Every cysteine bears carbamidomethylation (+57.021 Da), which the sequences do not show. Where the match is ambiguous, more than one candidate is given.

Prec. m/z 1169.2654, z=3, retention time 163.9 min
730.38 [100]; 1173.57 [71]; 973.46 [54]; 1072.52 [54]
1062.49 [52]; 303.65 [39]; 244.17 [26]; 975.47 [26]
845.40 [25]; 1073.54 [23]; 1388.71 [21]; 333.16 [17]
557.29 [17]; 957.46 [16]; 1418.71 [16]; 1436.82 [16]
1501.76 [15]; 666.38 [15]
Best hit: DAEKLAAEFSPEELAQYILTLTVQDPEM[Oxidation]LPK
ID confidence: highly likely, 90%
Modified residues: oxidation on M28; Chemical formula: C157H249N35O53S; Monoisotopic mass: 3504.7586 Da; Intensity explained: 82%; Bonds covered: 10 of 30; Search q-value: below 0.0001; From protein: DEAD-box ATP-dependent RNA helicase CshA (cshA, A0AAX1K0W5); Residues: 404-434; Protein's organism: Streptococcus mutans; Neutral mass: 3504.774 Da; Residues whose order the peaks leave open: D1-L5, A6-F9, P11-L21, P26-E27, M28-L29, P30-K31
Fragment ions:
y2 244.17
b5 557.29
y6-CH4SO 666.38
y6 730.38
y7 845.40
b9-H2O 957.46
y8 973.46
b9 975.47
b10 1062.49
y9 1072.52
y10 1173.57
b25++ 1388.71
b27++ 1501.76

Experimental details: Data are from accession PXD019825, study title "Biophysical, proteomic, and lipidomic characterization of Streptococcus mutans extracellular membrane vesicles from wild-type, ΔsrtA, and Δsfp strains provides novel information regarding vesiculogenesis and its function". The sample analysed here came from Streptococcus mutans serotype C. Streptococcus mutans wild type and deletion mutants of sortase A and the 4'-phosphopantetheinyl transferase Sfp were compared. These runs are the proteomes of cytoplasmic membrane preparations from each strain. The design tests how the gene deletions change the membrane proteome. Experimental condition: material: cytoplasmic membrane; medium: Terleckyj defined medium; genotype: srtA deletion. Proteolysis was carried out with trypsin. Acquisition was done on Q Exactive HF.